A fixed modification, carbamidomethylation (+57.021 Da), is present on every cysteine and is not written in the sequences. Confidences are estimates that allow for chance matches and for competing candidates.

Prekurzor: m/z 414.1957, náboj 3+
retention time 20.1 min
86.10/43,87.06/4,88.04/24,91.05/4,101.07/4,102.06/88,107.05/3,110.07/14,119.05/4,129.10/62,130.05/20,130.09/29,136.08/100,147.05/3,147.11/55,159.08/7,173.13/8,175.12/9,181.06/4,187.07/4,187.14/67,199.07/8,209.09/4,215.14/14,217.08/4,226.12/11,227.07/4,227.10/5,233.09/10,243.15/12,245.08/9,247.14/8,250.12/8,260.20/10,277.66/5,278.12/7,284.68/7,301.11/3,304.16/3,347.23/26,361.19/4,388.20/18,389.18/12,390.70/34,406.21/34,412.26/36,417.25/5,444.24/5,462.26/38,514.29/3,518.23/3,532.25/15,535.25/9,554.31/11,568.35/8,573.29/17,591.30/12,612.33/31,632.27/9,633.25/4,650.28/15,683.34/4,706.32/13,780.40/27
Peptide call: KNYEDEDSLK
Conf.: near certain, 99%
Molecular formula: C52H81N13O22
Calculated monoisotopic mass: 1239.5619 Da
Error: +2.7 ppm
Bond coverage: 8 of 9
Measured neutral mass: 1239.565 Da
Ions assigned: y1 at 147.11, y2 at 260.20, y3 at 347.23, y4 at 462.26, y5 at 591.30, y6 at 706.32, b2 at 243.15, b3 at 406.21, b4 at 535.25, b5 at 650.28, y1-H2O at 129.10, y1-NH3 at 130.09, y4-H2O at 444.24, y5-H2O at 573.29, b2-NH3 at 226.12, b3-H2O at 388.20, b3-NH3 at 389.18, b4-NH3 at 518.23, b5-H2O at 632.27, b5-NH3 at 633.25, internal ED-CO at 217.08, internal ED-H2O at 227.07, internal ED at 245.08, internal NY-CO at 250.12, internal NY at 278.12, immonium L/I at 86.10, immonium N at 87.06, immonium D at 88.04, immonium E at 102.06, immonium Y at 136.08

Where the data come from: The biological source of the sample is Homo sapiens. Sample details: treatment: SP1 motif DNA; method: label-free; reduction/alkylation: DTT and iodoacetamide. Digestion: trypsin. Fragmentation | HCD.